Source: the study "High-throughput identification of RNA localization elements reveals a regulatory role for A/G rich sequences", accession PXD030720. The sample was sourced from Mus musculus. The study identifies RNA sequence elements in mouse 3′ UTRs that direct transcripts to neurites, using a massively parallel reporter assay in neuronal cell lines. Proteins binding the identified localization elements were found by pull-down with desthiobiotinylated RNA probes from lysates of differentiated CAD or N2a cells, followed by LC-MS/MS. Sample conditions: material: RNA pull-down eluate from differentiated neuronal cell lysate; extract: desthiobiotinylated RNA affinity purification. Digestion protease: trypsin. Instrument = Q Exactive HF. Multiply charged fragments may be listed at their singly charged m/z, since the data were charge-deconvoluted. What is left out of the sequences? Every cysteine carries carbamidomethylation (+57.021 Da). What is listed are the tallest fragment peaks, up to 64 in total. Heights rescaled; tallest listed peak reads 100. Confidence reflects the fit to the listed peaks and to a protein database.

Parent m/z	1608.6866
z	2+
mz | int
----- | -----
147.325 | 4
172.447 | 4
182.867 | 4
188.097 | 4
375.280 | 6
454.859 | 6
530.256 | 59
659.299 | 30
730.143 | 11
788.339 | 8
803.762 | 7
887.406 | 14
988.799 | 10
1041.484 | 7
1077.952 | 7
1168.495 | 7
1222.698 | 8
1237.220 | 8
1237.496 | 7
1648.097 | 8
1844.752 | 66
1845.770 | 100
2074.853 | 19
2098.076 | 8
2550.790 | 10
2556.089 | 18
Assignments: 530.26 (y4), 659.30 (y5 +E), 788.34 (y6 +E), 887.41 (y7 +V), 1844.75 (y15), 2074.85 (y17 +TE), 1845.77 (y15 isotope)
Proposed peptide: YQDEVFGGFVTEPQEESEEEVEEPEER
Estimated probability: 60%
Measured neutral mass: 3215.359 Da